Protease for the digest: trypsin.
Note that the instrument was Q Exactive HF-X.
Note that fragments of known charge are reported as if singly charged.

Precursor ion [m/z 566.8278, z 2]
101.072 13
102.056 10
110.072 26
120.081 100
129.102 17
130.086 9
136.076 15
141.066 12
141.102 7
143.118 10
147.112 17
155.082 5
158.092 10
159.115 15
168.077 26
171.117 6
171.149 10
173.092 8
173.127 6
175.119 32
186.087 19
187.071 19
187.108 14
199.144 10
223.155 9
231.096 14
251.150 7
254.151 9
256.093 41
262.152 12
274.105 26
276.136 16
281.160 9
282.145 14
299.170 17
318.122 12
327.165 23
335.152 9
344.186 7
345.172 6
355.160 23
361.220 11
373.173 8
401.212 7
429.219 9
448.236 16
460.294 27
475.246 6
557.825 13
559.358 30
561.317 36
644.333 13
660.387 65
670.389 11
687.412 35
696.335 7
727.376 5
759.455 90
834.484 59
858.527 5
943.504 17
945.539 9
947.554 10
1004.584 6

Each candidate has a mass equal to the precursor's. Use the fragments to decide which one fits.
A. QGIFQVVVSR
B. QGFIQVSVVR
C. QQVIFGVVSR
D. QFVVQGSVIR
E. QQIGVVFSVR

A, that is, QGIFQVVVSR.

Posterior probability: 99%
Peak labels:
175.12	y1
262.15	y2
361.22	y3
460.29	y4
559.36	y5
687.41	y6
834.48	y7
947.55	y8
1004.58	y9
186.09	b2
299.17	b3
344.19	y3-NH3
670.39	y6-NH3
168.08	b2-H2O
281.16	b3-H2O
282.15	b3-NH3
429.22	b4-NH3
101.07	a1
158.09	a2
557.83	precursor-H2O++
171.15	internal VV-CO
187.11	internal VS
199.14	internal VV
276.14	internal FQ
120.08	Imm-F